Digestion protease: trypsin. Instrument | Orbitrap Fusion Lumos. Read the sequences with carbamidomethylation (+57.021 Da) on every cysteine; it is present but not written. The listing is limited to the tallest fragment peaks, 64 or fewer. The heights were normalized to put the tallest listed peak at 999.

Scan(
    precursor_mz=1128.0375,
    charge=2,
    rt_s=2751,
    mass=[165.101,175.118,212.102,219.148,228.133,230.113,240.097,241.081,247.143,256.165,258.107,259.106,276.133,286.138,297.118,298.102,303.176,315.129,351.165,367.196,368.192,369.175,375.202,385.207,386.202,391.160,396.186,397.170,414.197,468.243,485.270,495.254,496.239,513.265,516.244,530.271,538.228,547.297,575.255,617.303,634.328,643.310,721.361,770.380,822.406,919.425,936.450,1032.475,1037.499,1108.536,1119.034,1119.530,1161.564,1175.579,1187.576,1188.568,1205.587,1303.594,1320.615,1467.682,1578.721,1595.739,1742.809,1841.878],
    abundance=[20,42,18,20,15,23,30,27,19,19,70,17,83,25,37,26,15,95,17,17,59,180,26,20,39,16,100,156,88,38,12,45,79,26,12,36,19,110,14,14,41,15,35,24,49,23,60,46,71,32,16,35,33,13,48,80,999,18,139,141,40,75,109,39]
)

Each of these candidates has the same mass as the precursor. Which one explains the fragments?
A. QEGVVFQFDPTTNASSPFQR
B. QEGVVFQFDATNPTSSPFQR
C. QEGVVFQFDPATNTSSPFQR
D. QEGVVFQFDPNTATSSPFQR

It is C, QEGVVFQFDPATNTSSPFQR. The matched b and y ions number 16 for A, 16 for B, 19 for C and 17 for D.

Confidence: very high, 99%
Peak assignments:
175.118 y1
303.176 y2
547.297 y4
634.328 y5
721.361 y6
822.406 y7
936.450 y8
1037.499 y9
1108.536 y10
1205.587 y11
1320.615 y12
1467.682 y13
1595.739 y14
1742.809 y15
1841.878 y16
258.107 b2
315.129 b3
414.197 b4
513.265 b5
530.271 y4-17
617.303 y5-17
919.425 y8-17
1187.576 y11-18
1188.568 y11-17
1303.594 y12-17
1578.721 y14-17
240.097 b2-18
241.081 b2-17
297.118 b3-18
298.102 b3-17
396.186 b4-18
397.170 b4-17
495.254 b5-18
496.239 b5-17
643.310 b6-17
770.380 b7-18
1032.475 b9-18
230.113 a2
386.202 a4
485.270 a5
1119.034 prec-18^2
1119.530 prec-17^2
219.148 int VF-28
247.143 int VF
256.165 int GVV
276.133 int FQ
286.138 int EGV
375.202 int VFQ
385.207 int EGVV
391.160 int QFD
538.228 int FQFD